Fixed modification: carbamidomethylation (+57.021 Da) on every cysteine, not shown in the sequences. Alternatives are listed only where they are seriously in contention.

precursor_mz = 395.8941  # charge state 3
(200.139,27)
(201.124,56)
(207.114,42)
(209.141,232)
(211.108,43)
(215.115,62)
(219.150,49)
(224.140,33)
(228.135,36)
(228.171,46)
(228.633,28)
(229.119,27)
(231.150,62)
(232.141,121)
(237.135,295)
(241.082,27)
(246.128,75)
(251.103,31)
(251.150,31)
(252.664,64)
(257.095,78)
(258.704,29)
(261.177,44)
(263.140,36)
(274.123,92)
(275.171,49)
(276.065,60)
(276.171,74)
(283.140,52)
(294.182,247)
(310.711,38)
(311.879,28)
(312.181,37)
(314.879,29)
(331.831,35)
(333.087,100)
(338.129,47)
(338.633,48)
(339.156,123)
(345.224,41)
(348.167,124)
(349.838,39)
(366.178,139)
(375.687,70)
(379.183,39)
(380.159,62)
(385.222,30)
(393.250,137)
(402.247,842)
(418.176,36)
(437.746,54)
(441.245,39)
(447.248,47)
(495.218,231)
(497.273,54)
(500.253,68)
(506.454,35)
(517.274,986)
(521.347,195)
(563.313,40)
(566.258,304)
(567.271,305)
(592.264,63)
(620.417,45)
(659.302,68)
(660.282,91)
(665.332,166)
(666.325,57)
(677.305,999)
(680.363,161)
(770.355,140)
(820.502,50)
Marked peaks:
- y2 +FK, 294.18
- y3 +V, 393.25
- y4 +K, 521.35
- y4^2, 261.18
- y5 +V, 620.42
- y5^2, 310.71
- y7 +EA, 820.50
- b2 +HV, 237.14
- b3 +E, 366.18
- b4 +E, 495.22
- b5 +A, 566.26
- b6 +V, 665.33
- y2-H2O, 276.17
- y4-NH3^2, 252.66
- b3-H2O, 348.17
- b8-H2O^2, 437.75
- a2, 209.14
Best candidate: HVEEAVKVFK
Reliability: 99%
Could also be: none close
Mods: none
Calculated mass: 1184.6554 Da
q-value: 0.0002
Measured neutral mass: 1184.660 Da
Residues whose order the peaks leave open: H1-V2, F9-K10

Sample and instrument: Material from Galleria mellonella was analysed. The study asks whether wax worm (Galleria mellonella larva) saliva and its enzymes oxidize and depolymerize polyethylene. Saliva proteins were profiled by shotgun proteomics, and fractions from size exclusion and ion exchange chromatography were analysed to narrow down candidate oxidases. Recorded for this sample: material: saliva; time: larva; medium: beeswax. The protease here was trypsin. Data were collected on Q Exactive HF.